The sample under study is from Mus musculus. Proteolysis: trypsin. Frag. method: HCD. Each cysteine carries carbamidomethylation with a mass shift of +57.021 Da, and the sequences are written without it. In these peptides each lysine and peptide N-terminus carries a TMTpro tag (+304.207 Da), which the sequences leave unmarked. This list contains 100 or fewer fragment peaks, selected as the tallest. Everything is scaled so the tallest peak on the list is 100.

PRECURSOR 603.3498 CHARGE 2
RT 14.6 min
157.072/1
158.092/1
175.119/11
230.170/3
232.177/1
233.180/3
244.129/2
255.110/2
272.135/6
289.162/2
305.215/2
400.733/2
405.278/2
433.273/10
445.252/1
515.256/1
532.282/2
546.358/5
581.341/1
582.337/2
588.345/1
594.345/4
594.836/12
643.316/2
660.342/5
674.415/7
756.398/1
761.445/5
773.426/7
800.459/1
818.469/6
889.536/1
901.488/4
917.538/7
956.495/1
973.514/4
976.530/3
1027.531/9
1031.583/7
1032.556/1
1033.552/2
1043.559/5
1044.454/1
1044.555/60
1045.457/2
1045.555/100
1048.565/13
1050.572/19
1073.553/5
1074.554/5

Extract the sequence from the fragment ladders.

Precursor m/z = 603.3498, charge = 2+, neutral mass = 1204.685 Da.

Take water plus a proton (19.018) as the start and read the y series from the C-terminus:
y1 175.119: +156.101 = R
y2 289.162: +114.043 = N
y(n) 445.252: +156.090 = a gap, perhaps R, or G + V
y(n) 532.282: +87.030 = S
y(n) 660.342: +128.060 = Q
y(n) 773.426: +113.084 = L/I
Spacing between the final y ion and MH+: 432.27 = Q with the terminal +304.21

Start at 1.007 (a proton) and follow the b series from the N-terminus:
b1 433.273: +432.266 = Q with the terminal +304.21
b2 546.358: +113.085 = L/I
b3 674.415: +128.057 = Q
b4 761.445: +87.030 = S
b5 818.469: +57.024 = G
b6 917.538: +99.069 = V
b7 1031.583: +114.045 = N
Last b ion to MH+ minus water: 156.10 = R

Answer: the peptide is QLQSGVNR, with calculated mass 1204.685 Da. Telling L from I takes more than these masses.

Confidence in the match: 99%
Fragment ions: 158.092 y1-NH3, 175.119 y1, 244.129 SGV internal, 272.135 y2-NH3, 289.162 y2, 305.215 tag ion, 405.278 a1, 433.273 b1, 445.252 y4, 515.256 y5-NH3, 532.282 y5, 546.358 b2, 594.345 precursor-H2O^2+, 594.836 precursor-NH3^2+, 643.316 y6-NH3, 660.342 y6, 674.415 b3, 756.398 y7-NH3, 761.445 b4, 773.426 y7, 800.459 b5-H2O, 818.469 b5, 889.536 a6, 917.538 b6, 1031.583 b7